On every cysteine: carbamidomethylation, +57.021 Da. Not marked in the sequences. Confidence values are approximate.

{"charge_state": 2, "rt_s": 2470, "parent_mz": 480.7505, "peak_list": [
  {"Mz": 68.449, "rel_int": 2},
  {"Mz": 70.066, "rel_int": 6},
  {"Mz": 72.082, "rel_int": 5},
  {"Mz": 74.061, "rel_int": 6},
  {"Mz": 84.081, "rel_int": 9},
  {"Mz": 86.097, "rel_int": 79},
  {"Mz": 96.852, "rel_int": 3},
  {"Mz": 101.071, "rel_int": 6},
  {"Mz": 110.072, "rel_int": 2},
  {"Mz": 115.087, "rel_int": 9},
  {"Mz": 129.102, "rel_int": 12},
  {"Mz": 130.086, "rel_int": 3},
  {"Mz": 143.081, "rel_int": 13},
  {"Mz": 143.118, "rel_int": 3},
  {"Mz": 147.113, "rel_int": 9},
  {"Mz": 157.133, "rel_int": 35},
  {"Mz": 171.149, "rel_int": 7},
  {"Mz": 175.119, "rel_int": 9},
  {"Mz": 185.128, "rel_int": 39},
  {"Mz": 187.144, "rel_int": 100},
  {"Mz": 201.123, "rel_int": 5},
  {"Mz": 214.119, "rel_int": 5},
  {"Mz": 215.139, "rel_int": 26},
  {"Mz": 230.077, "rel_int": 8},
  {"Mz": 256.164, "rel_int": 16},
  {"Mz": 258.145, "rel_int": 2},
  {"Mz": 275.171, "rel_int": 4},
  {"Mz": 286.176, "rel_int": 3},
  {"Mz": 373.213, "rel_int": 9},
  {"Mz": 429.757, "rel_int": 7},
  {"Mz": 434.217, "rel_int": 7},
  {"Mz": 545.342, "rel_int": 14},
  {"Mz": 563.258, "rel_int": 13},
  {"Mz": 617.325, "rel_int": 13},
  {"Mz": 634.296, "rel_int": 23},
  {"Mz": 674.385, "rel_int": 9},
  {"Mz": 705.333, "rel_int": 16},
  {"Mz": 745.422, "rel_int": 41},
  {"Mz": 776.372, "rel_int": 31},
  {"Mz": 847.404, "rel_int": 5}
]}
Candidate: LAAAAECVR
Certainty: confident
Modifications: only the fixed ones
Chemical formula: C39H69N13O13S
Monoisotopic mass: 959.4859 Da
Explained intensity: 50%
Bonds covered: 7 of 8
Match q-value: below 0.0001
Protein: Pyochelin synthetase PchE (pchE, G3XCV2)
Observed mass: 959.486 Da
Ions assigned:
  72.082 immonium V
  86.097 immonium L/I
  115.087 int. AA-CO
  143.081 int. AA
  157.133 a2
  175.119 y1
  185.128 b2
  214.119 int. AAA
  256.164 b3
  434.217 y3
  563.258 y4
  634.296 y5
  705.333 y6
  776.372 y7
  847.404 y8
Probable second peptide in the scan: TLAEIREK, charge 2, m/z 480.28; its peaks: y1 147.113, b2 215.139, b3 286.176, y4 545.342, y5 674.385, y6 745.422

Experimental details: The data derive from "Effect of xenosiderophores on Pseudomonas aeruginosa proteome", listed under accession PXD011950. In terms of species, the sample is from Pseudomonas aeruginosa PAO1. Digestion enzyme: trypsin. MS instrument: Q Exactive.